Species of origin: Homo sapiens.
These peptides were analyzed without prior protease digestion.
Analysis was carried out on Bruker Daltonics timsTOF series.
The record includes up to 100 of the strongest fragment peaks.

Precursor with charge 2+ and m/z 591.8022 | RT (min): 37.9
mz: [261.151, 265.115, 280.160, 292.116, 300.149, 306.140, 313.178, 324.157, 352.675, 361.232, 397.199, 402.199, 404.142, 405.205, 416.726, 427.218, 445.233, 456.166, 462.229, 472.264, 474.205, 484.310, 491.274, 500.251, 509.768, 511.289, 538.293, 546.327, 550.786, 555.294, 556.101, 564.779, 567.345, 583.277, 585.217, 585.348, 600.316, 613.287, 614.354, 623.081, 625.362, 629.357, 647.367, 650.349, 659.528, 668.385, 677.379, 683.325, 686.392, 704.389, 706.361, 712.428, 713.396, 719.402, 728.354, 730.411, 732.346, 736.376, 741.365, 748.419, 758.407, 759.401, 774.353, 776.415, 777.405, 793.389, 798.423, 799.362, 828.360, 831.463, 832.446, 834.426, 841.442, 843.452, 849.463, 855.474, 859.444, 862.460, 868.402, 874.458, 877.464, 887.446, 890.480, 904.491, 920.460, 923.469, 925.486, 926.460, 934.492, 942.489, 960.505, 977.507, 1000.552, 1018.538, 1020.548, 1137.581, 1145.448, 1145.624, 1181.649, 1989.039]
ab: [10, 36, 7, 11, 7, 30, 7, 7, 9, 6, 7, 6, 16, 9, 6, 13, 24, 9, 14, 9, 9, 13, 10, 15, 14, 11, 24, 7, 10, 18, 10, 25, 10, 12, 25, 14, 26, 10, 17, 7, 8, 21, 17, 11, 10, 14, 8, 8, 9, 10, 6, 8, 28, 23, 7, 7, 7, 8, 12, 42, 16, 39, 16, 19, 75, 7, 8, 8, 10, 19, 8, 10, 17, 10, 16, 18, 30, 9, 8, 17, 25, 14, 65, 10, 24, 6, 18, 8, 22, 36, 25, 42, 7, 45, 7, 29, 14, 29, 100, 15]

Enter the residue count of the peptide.
Peptide length = 9 residues.

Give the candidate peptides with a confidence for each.
EYLKLETTW
Confidence: 99%

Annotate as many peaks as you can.
777.405 y(6), 890.480 y(7), 748.419 a(6), 759.401 b(6)-NH3, 265.115 a(2), 306.140 y(2), 859.444 b(7)-H2O, 960.505 b(8)-H2O, 877.464 b(7), 629.357 b(5)-H2O, 776.415 b(6), 647.367 b(5), 758.407 b(6)-H2O, 849.463 a(7), 484.310 internal LKLE, 583.277 precursor-NH3(2+), 472.264 internal KLET

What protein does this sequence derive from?
Diablo IAP-binding mitochondrial protein (DIABLO, Q9NR28), residues 149 to 157.

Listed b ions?
b5, b6 and b7.

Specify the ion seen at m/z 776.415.
Ion b(6) is the peak at m/z 776.415: the first 6 residues (EYLKLE), charge 1+.